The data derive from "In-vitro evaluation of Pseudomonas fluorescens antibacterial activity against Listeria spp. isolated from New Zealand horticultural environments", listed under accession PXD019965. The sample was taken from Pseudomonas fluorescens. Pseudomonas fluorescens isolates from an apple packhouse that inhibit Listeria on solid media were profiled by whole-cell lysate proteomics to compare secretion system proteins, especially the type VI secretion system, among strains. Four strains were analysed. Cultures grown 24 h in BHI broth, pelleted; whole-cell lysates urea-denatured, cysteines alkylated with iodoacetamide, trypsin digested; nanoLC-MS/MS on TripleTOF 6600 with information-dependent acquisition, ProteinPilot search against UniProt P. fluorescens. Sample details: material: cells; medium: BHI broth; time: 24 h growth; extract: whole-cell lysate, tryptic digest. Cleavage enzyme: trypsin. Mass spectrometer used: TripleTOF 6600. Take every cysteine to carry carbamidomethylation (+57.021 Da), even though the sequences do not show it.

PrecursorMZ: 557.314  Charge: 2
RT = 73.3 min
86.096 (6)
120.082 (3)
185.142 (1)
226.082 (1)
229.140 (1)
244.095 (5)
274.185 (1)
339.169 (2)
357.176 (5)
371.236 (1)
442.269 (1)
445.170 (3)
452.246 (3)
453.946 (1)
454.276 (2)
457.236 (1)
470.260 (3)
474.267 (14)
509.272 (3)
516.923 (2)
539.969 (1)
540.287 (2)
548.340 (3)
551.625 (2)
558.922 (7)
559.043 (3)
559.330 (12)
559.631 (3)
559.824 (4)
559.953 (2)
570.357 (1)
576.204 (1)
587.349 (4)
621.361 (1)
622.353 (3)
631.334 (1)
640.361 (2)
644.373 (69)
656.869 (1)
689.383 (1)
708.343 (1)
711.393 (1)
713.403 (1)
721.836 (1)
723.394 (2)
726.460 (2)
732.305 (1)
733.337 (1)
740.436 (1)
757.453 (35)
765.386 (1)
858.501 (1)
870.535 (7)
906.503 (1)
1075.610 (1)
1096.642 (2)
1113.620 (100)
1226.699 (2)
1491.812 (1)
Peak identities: 274.185 y2 +VR, 474.267 y4 +AE, 587.349 y5 +I, 644.373 y6 +G, 757.453 y7 +L, 870.535 y8 +I, 244.095 b2 +EN, 357.176 b3 +I, 470.260 b4 +L, 640.361 b6 +GI, 711.393 b7 +A, 457.236 y4-NH3, 740.436 y7-NH3, 226.082 b2-H2O, 339.169 b3-H2O, 452.246 b4-H2O, 509.272 b5-H2O, 622.353 b6-H2O, 1113.620 prec, 86.096 immonium L/I
Peptide matches:
* ENILGIAEVR	99%
Elemental formula: C48H84N14O16 | Theoretical neutral mass: 1112.6190 Da | Cleavages seen: 7 of 9 | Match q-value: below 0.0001 | Protein: Translation initiation factor IF-2 (infB, A0A5E7FBP4) | Protein positions: 748-757 | Residues the ladder does not order: E1-N2, V9-R10